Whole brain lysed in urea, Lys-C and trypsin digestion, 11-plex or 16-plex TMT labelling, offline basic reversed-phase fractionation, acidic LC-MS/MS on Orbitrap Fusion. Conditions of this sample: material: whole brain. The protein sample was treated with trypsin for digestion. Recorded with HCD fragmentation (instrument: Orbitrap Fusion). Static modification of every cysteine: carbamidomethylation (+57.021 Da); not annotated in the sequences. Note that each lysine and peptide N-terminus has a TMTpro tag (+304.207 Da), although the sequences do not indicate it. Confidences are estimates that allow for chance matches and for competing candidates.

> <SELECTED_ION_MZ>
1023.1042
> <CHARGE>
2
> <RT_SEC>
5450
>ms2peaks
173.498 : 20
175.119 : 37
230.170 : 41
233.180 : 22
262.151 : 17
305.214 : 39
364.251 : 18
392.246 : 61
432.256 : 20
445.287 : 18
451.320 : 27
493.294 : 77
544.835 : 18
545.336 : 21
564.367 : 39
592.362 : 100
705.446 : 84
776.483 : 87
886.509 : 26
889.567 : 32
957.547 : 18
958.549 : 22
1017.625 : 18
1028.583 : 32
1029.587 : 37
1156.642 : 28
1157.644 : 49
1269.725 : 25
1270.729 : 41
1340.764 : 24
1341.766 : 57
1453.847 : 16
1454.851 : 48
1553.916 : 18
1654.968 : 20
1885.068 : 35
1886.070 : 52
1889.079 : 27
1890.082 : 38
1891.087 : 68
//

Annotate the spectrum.
y1 at 175.119, y2 at 262.151, y4 at 432.256, y9 at 886.509, y10 at 957.547, y11 at 1028.583, y12 at 1156.642, y13 at 1269.725, y14 at 1340.764, y15 at 1453.847, b1 at 392.246, b2 at 493.294, b3 at 592.362, b4 at 705.446, b5 at 776.483, b6 at 889.567, b7 at 1017.625, b11-NH3 at 1270.729, a1 at 364.251, a3 at 564.367, whole tag at 305.214, y11 13C at 1029.587

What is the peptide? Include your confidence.
STVLALQAAGAQVVAVSR, probability 99%

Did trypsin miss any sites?
No, none.

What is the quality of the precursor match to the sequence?
We calculate m/z 1023.1055, so the error is -1.3 ppm.